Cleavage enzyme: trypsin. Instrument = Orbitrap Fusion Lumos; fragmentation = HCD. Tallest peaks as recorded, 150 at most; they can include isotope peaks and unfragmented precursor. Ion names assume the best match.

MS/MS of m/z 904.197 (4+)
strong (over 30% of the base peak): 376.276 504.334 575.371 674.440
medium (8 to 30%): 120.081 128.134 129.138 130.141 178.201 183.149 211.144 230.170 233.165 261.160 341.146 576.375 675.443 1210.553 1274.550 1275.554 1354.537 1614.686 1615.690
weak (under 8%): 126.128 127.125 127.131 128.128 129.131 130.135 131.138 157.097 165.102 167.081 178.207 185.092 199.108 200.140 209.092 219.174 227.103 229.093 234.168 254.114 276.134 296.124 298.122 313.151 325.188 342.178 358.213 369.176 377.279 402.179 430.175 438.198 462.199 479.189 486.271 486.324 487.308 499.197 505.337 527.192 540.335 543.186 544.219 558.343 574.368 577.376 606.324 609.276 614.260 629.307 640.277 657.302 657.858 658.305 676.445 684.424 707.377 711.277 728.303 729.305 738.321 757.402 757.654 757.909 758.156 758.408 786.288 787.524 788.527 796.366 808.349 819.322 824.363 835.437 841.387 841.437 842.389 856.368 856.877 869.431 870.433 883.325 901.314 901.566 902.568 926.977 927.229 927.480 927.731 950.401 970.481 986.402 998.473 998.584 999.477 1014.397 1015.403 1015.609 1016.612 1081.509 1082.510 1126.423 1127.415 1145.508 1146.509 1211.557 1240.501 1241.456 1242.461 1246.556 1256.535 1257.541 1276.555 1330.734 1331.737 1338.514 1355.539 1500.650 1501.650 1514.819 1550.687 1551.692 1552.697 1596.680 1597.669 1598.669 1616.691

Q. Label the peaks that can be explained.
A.
376.28 y1
504.33 y2
575.37 y3
674.44 y4
787.52 y5
901.57 y6
1015.61 y7
1330.73 y10
1514.82 y12
757.91 y12++
261.16 b2
869.43 b7
998.47 b8
1145.51 b9
1274.55 b10
1500.65 b12
1614.69 b13
856.37 b14++
486.32 y2-H2O
487.31 y2-NH3
558.34 y3-NH3
998.58 y7-NH3
1081.51 b9-CH4SO
1210.55 b10-CH4SO
1256.54 b10-H2O
1550.69 b13-CH4SO
1596.68 b13-H2O
1597.67 b13-NH3
233.17 a2
841.44 a7
970.48 a8
1246.56 a10
157.10 internal-PS-CO
167.08 internal-PS-H2O
183.15 internal-PL-CO
185.09 internal-PS
199.11 internal-EP-CO
209.09 internal-EP-H2O
211.14 internal-PL
227.10 internal-EP
229.09 internal-NN
276.13 internal-FQ
313.15 internal-QPS
325.19 internal-NPL
341.15 internal-PEN
342.18 internal-NNL
358.21 internal-PLF
369.18 internal-PSPS
430.18 internal-PSMN
438.20 internal-PENP
486.27 internal-PLFQ
543.19 internal-HEM[+15.9949]E
544.22 internal-PSMNN
614.26 internal-PSPSMN
657.30 internal-PSMNNL
120.08 imm F
230.17 cleaved tag
126.13 tag reporter
127.13 tag reporter
127.13 tag reporter
128.13 tag reporter
128.13 tag reporter
129.13 tag reporter
129.14 tag reporter
130.14 tag reporter
130.14 tag reporter
131.14 tag reporter
234.17 a2 13C
377.28 y1 13C
505.34 y2 13C
576.38 y3 13C
577.38 y3 13C2
658.31 internal-PSMNNL 13C
675.44 y4 13C
676.45 y4 13C2
758.41 y12++ 13C
788.53 y5 13C
856.88 b14++ 13C
870.43 b7 13C
902.57 y6 13C
999.48 b8 13C
1016.61 y7 13C
1082.51 b9-CH4SO 13C
1146.51 b9 13C
1211.56 b10-CH4SO 13C
1257.54 b10-H2O 13C
1275.55 b10 13C
1276.56 b10 13C2
1331.74 y10 13C
1501.65 b12 13C
1551.69 b13-CH4SO 13C
1552.70 b13-CH4SO 13C2
1598.67 b13-NH3 13C
1615.69 b13 13C
1616.69 b13 13C2

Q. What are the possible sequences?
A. FILDGWHEM[+15.9949]EPENPLFQPSPSMNNLVAQK[+229.1629] (0.99)

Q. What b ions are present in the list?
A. b2, b7, b8, b9, b10, b12, b13 and b14.